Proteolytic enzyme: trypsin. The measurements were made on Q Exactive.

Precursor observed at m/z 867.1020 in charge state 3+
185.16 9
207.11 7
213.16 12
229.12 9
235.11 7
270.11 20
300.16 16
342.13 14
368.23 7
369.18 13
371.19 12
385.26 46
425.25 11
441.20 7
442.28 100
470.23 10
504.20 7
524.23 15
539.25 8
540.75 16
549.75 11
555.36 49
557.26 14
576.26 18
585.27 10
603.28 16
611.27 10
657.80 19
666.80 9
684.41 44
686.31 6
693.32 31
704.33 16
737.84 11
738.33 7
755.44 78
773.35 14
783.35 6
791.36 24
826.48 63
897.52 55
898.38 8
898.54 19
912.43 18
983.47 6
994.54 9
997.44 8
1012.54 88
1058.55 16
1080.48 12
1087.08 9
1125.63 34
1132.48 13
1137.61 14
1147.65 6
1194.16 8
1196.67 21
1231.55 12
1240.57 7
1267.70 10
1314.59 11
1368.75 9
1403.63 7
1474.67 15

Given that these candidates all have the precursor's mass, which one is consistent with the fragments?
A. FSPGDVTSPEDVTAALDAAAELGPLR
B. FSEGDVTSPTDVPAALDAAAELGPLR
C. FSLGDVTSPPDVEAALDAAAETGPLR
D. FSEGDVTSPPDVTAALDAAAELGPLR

Option A. The b and y ions that match come to 20 for A, 14 for B, 3 for C and 17 for D.

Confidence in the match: 99%
Peak identities: y3 385.26, y4 442.28, y5 555.36, y7 755.44, y8 826.48, y9 897.52, y10 1012.54, y11 1125.63, y12 1196.67, y13 1267.70, y14 1368.75, b2 235.11, b5 504.20, b6 603.28, b7 704.33, b8 791.36, b11 1132.48, b12 1231.55, b14 1403.63, b15 1474.67, y3-NH3 368.23, y4-NH3 425.25, b6-H2O 585.27, b8-H2O 773.35, b13-H2O 1314.59, a2 207.11, internal-LD 229.12, internal-PGD 270.11, internal-ALD 300.16, internal-PED 342.13, internal-PGDV 369.18, internal-AALD 371.19, internal-PEDV 441.20, internal-PGDVT 470.23, internal-PGDVTS 557.26